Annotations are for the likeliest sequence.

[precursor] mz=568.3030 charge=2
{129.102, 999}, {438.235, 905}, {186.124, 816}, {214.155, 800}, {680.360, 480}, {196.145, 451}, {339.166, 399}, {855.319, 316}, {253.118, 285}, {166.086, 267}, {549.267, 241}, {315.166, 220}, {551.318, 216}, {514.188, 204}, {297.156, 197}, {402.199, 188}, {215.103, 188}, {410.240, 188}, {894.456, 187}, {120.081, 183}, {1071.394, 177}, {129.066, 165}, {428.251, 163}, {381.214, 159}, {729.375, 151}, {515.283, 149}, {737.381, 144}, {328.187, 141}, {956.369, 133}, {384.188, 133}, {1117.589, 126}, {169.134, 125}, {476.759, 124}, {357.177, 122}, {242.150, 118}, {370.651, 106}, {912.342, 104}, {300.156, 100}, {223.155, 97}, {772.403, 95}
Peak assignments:
166.086  y1+ +F
253.118  y2+ +S
381.214  y3+ +K
438.235  y4+ +G
680.360  y6+ +IE
894.456  y8+ +DV
242.150  b2+ +QI
357.177  b3+ +D
549.267  y5-H2O+
339.166  b3-H2O+
551.318  b5-H2O+
737.381  b7-H2O+
476.759  b9-H2O++
214.155  a2+
186.124  internal-GK
215.103  internal-DV
297.156  internal-EGK-H2O
300.156  internal-IEG
315.166  internal-EGK
328.187  internal-IDV
402.199  internal-EGKS
428.251  internal-IEGK
120.081  immonium F
Sequence: QIDVIEGKSF 99%
Mods: none
Molecular formula: C51H82N12O17
Mass error: -0.6 ppm
Intensity explained: 64%
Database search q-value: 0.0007
Specificity: one end was not made by the enzyme

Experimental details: The biological source of the sample is Caenorhabditis elegans. Conditions of this sample: strain: syp-4::ha(ie29); gfp::cosa-1(meIs8); genotype: HA-tagged SYP-4, GFP-tagged COSA-1; material: meiotic nuclei from germline; time: young adult (48 hours after L1); medium: peptone-enriched nematode growth medium with E. coli OP50; treatment: bait: anti-HA antibody (SYP-4::HA); extract: anti-HA immunoprecipitation, in-gel digestion. Proteolysis was carried out with chymotrypsin.